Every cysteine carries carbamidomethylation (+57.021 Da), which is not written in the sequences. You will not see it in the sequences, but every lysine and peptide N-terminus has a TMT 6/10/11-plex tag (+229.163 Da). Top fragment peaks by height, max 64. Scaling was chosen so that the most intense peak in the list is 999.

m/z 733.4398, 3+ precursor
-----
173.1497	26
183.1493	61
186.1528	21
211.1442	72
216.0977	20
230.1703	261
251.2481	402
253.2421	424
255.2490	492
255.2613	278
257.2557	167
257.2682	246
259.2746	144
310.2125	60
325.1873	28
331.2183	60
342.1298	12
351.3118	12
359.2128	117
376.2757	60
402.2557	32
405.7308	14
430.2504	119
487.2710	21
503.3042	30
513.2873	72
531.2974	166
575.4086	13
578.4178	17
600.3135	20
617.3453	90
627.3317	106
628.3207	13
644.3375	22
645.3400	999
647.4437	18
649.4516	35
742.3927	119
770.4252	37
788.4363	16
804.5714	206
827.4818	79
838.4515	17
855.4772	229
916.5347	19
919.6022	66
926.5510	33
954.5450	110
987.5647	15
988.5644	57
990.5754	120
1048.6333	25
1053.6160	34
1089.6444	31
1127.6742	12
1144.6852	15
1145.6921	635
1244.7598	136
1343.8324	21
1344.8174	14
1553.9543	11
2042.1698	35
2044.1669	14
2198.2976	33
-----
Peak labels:
376.2757	y1 +K
804.5714	y3 +AK
919.6022	y4 +D
1048.6333	y5 +E
1145.6921	y6 +P
1244.7598	y7 +V
1343.8324	y8 +V
1553.9543	y10 +PL
359.2128	b1 +E
430.2504	b2 +A
531.2974	b3 +T
645.3400	b4 +N
742.3927	b5 +P
855.4772	b6 +L
954.5450	b7 +V
1053.6160	b8 +V
1127.6742	y6-H2O
513.2873	b3-H2O
627.3317	b4-H2O
838.4515	b6-NH3
331.2183	a1
402.2557	a2
503.3042	a3
617.3453	a4
827.4818	a6
926.5510	a7
2198.2976	prec
183.1493	int PL-CO
211.1442	int PL
216.0977	int TN
310.2125	int PLV
325.1873	int NPL
342.1298	int PED
770.4252	int PEDAK
230.1703	whole tag
Possible sequences: {"EATNPLVVPEDAKK": 0.99}
Chemical formula: C90[13C]12H171N20[15N]3O29; Calculated mass: 2197.2927 Da; Error: +2.2 ppm; Matched intensity: 61%; Backbone bonds with an ion: 12 of 13; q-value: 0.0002; Precursor neutral mass: 2197.298 Da

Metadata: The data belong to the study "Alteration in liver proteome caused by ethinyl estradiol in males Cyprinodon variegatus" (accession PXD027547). Organism(s): Cyprinodon variegatus. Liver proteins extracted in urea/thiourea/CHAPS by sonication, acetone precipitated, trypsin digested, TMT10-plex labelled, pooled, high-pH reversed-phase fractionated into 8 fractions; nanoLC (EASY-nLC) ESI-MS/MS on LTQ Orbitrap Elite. Sample details: run type: fraction series; material: liver; sex: male; TMT mix: 5 ethinyl estradiol 100 ng/L pools and 5 solvent control (DMSO) pools; time: 7 days exposure. For digestion, trypsin was used. The mass spectrometer was LTQ Orbitrap Elite.